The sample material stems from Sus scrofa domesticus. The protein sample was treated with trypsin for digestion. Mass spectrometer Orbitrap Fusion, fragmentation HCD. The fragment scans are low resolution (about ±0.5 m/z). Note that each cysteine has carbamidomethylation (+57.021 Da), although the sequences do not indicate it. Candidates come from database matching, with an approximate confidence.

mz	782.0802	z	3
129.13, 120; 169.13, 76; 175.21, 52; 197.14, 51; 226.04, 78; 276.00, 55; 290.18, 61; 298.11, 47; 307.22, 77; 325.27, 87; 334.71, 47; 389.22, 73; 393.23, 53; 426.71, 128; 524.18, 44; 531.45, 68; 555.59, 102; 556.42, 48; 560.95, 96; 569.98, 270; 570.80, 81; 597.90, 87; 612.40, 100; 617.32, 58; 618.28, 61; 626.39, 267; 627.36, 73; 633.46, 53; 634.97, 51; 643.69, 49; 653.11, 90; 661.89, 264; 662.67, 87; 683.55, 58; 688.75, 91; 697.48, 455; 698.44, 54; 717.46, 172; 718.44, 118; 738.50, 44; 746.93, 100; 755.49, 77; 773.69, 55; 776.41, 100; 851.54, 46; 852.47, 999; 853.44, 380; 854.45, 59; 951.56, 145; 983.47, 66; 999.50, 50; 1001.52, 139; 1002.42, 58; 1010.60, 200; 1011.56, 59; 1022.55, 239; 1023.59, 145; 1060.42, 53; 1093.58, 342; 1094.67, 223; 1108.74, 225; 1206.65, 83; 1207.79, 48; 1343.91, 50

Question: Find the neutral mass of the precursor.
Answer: 2343.219 Da [(m/z − 1.00728) × 3].

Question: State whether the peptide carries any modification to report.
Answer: No.

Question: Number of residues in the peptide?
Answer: It contains 22 residues.

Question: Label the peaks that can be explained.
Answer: 175.21 is y1, 531.45 is y5, 334.71 is y6²⁺, 755.49 is y7, 852.47 is y8, 426.71 is y8²⁺, 951.56 is y9, 1022.55 is y10, 1093.58 is y11, 1206.65 is y12, 1343.91 is y13, 1010.60 is y19²⁺, 1108.74 is y21²⁺, 226.04 is b2, 325.27 is b3, 626.39 is b6, 1001.52 is b9, 569.98 is b10²⁺, 661.89 is b12²⁺, 697.48 is b13²⁺, 746.93 is b14²⁺, 307.22 is b3-H2O, 560.95 is b10-H2O²⁺, 617.32 is b11-H2O²⁺, 653.11 is b12-H2O²⁺, 776.41 is p-H2O³⁺, 627.36 is b6 M+1, 853.44 is y8 M+1, 1002.42 is b9 M+1, 1023.59 is y10 M+1, 1094.67 is y11 M+1, 1207.79 is y12 M+1

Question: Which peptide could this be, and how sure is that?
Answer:
1. KPVTEAQSCHLAAVPSHAVVSR | 0.99

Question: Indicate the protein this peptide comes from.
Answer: Inhibitor of carbonic anhydrase (INHCA, Q29545), residues 595 to 616 (shared; other genes: 11).

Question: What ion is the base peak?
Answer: The peak at m/z 852.47 is the ion y8, which here means the last 8 residues (PSHAVVSR), charge 1+.

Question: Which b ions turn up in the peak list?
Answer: b2, b3, b6, b9, b10, b12, b13 and b14.